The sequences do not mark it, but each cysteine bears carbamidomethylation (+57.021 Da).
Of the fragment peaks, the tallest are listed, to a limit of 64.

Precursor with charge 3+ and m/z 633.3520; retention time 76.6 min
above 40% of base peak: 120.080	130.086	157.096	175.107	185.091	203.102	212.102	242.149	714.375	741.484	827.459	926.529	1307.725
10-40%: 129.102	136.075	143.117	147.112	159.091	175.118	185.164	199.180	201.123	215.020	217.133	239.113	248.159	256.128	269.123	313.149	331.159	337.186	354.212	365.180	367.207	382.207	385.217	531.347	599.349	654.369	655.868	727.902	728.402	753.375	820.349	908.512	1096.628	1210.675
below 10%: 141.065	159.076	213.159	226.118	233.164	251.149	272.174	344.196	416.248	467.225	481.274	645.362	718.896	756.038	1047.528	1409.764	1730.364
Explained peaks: y1 +K (147.112); y2 +T (248.159); y3 +H (385.217); y5 +TL (599.349); y6 +D (714.375); y7 +I (827.459); y8 +V (926.529); y10 +GI (1096.628); y11 +N (1210.675); y12 +P (1307.725); y12 2+ (654.369); y13 2+ +F (727.902); b2 +TT (203.102); b4 +AG (331.159); y1-H2O (129.102); y1-NH3 (130.086); y3-H2O (367.207); y4-NH3 (481.274); y8-H2O (908.512); y12-H2O 2+ (645.362); y13-H2O 2+ (718.896); b2-H2O (185.091); b3-H2O (256.128); b4-H2O (313.149); a2 (175.107); internal IV-CO (185.164); internal PN (212.102); internal IV (213.159); internal HT (239.113); internal AGI (242.149); internal LH (251.149); internal PNG (269.123); internal PNGI (382.207); internal DTLH (467.225); F immonium (120.080); y13 2+ 13C (728.402)
Possible sequences: {"TTAGIFPNGIVIDTLHTK": 0.99}
Modifications: none
Molecular formula: C86H140N22O26
Mass error: +1.7 ppm
Bond coverage: 13 of 17
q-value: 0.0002
Source protein: Membrane-anchored lipid-binding protein YSP2 (YSP2, Q06681)
Organism: Saccharomyces cerevisiae
Measured neutral mass: 1897.034 Da

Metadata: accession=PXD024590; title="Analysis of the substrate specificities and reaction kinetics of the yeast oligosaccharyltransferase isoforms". Sample source (organism): Saccharomyces cerevisiae. Conditions of this sample: strain: BY4742 derivative; material: purified oligosaccharyltransferase complex; genotype: OST3 complex only (ost6 deletion, OST3 overexpression, OST4-1D4 tag); extract: tryptic peptides, EndoH deglycosylated. The protein sample was treated with trypsin for digestion. Fragmentation was carried out by HCD, with Q Exactive as the instrument.